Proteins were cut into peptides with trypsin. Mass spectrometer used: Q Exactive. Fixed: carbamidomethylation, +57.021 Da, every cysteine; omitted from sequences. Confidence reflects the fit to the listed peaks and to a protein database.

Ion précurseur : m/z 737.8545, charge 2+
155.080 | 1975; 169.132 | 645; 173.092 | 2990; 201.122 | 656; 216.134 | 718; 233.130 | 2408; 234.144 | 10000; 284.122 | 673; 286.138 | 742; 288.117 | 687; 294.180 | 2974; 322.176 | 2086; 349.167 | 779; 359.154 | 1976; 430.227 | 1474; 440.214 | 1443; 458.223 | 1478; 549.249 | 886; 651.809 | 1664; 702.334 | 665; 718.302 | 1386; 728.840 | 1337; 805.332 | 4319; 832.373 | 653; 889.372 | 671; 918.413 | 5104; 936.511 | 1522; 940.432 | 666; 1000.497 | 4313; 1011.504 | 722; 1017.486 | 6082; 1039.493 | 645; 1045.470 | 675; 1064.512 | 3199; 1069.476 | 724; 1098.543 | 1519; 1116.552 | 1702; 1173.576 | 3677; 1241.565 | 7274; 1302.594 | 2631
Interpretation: no peptide assigned